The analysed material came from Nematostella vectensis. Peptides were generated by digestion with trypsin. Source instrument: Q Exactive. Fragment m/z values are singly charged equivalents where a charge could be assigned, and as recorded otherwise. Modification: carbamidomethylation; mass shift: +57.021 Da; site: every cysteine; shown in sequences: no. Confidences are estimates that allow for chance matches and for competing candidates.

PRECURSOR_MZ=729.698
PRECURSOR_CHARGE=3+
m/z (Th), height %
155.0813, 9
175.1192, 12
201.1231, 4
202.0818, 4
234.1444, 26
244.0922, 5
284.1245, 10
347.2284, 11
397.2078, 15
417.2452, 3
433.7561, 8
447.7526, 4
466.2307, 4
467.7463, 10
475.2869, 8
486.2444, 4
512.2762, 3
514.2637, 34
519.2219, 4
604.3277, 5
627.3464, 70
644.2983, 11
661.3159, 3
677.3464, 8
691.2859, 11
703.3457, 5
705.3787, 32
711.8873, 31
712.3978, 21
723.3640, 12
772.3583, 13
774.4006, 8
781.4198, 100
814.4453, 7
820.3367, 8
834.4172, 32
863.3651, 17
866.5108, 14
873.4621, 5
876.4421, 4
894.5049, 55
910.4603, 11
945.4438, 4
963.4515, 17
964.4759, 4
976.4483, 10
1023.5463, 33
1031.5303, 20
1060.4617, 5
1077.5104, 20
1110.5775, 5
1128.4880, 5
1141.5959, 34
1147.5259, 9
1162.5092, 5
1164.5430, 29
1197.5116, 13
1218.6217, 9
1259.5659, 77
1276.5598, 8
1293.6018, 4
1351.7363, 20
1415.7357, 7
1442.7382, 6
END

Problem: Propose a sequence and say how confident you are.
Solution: IREDLPGLESNEETEQISK - confident

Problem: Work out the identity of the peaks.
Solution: PG internal = 155.0813; IS internal = 201.1231; SN internal = 202.0818; y2 = 234.1444; NE internal = 244.0922; y3 = 347.2284; PGLE internal = 397.2078; b8++ = 447.7526; y4 = 475.2869; b9++ = 512.2762; b4 = 514.2637; y5 = 604.3277; b5 = 627.3464; y6 = 705.3787; y14-NH3++ = 772.3583; b7 = 781.4198; y7 = 834.4172; a8 = 866.5108; b8 = 894.5049; y8-H2O = 945.4438; y8 = 963.4515; b9 = 1023.5463; y9 = 1077.5104; b10 = 1110.5775; y10-NH3 = 1147.5259; y10 = 1164.5430; y11-NH3 = 1276.5598

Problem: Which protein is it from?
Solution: Vacuolar protein sorting-associated protein 35 (NEMVEDRAFT_v1g161846, A7RRD4), residues 722 to 740.

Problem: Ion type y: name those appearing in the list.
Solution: y2, y3, y4, y5, y6, y7, y8, y9 and y10.

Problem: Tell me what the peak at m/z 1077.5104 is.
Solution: The peak at m/z 1077.5104 belongs to y9, i.e. the last 9 residues (NEETEQISK), charge 1+.